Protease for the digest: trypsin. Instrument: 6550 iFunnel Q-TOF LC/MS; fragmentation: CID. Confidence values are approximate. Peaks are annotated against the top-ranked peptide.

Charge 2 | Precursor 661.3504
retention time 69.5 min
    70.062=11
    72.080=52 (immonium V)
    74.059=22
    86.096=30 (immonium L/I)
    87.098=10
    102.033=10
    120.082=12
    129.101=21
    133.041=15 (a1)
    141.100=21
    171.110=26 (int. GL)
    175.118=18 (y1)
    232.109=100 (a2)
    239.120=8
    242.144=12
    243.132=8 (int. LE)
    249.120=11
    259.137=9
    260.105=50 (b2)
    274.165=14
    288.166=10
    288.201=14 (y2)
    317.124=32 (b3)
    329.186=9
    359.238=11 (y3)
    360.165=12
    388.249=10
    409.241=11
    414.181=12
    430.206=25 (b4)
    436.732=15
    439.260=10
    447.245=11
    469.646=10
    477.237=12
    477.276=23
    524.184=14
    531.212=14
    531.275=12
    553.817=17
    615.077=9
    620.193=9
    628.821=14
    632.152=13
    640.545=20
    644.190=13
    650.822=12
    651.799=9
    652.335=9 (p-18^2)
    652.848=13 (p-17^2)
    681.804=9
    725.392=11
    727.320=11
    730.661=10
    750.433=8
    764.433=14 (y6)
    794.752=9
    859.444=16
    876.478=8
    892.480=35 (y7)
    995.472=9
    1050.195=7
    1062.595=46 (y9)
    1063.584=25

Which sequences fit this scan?
C[+57.0215]VGLQYLEAIR 0.99

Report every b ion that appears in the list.
b2, b3 and b4.

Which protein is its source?
Peptidase M20 dimerisation domain-containing protein (L484_002939, W9R3V0, Morus notabilis), residues 140 to 150.

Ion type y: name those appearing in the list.
y1, y2, y3, y6, y7 and y9.